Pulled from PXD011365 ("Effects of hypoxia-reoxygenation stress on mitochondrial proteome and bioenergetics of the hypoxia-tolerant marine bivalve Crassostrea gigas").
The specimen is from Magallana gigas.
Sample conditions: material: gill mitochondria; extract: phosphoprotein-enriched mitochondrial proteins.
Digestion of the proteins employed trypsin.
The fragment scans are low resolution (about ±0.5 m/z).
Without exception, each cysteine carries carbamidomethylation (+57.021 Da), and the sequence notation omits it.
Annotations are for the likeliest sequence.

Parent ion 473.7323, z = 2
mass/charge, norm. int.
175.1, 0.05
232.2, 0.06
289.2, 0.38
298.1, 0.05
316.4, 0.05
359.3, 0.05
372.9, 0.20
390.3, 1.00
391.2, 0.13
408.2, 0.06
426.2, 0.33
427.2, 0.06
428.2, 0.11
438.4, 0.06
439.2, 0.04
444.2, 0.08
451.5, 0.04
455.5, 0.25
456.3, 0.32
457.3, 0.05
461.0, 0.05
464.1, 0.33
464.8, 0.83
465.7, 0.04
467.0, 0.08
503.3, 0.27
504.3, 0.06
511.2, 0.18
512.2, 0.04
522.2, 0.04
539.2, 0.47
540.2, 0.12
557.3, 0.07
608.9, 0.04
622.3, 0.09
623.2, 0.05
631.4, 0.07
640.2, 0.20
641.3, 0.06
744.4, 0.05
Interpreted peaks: 175.1 [y1 +R]; 232.2 [y2 +G]; 289.2 [y3 +G]; 390.3 [y4 +T]; 503.3 [y5 +I]; 631.4 [y6 +Q]; 444.2 [b4]; 557.3 [b5 +I]; 298.1 [b3-H2O]; 426.2 [b4-H2O]; 640.2 [b6-H2O]; 744.4 [a8]; 464.8 [parent-H2O 2+]; 391.2 [y4 13C]; 504.3 [y5 13C]
Best match: EGEQITGGR (confident, 99%)
Mods: none
Theoretical neutral mass: 945.4516 Da
Share of listed intensity explained: 56%
Order taken from the database: E1-E3